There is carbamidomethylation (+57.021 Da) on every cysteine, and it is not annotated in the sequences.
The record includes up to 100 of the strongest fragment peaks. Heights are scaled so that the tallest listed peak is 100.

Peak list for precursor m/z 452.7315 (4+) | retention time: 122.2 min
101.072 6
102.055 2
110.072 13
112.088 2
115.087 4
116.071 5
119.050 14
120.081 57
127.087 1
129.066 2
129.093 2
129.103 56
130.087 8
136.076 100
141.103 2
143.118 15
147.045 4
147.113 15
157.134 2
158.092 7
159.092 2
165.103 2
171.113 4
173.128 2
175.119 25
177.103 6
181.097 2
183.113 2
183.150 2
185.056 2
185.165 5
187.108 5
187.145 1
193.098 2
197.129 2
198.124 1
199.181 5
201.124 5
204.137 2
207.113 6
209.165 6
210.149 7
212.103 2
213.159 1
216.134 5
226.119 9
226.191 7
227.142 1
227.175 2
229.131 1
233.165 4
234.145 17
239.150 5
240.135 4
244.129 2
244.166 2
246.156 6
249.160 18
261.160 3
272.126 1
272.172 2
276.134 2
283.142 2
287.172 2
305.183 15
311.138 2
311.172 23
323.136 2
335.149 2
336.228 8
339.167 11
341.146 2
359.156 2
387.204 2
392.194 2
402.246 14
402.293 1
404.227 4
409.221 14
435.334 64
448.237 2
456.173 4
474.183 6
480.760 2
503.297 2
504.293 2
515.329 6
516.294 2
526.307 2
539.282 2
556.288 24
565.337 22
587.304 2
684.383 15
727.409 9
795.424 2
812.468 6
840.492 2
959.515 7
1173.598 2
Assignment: YIDDKDVFQKFYAR
Probability: 99%
Mods: none; Precursor mass error: +1.6 ppm; Share of listed intensity explained: 38%; Neutral mass: 1806.897 Da
Ions assigned:
* 175.119 = y1 +R
* 246.156 = y2 +A
* 409.221 = y3 +Y
* 556.288 = y4 +F
* 684.383 = y5 +K
* 959.515 = y7 +FQ
* 1173.598 = y9 +DV
* 587.304 = y9(2+)
* 158.092 = y1-NH3
* 229.131 = y2-NH3
* 392.194 = y3-NH3
* 795.424 = y6-NH3
* 249.160 = a2
* 359.156 = internal-DDK
* 404.227 = internal-FQK
* 474.183 = internal-DDKD
* 503.297 = internal-VFQK
* 101.072 = Q immonium
* 112.088 = R-NH3 immonium
* 120.081 = F immonium
* 136.076 = Y immonium

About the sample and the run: This one is from Homo sapiens. Cleaved with trypsin. Peptide fragmentation: HCD.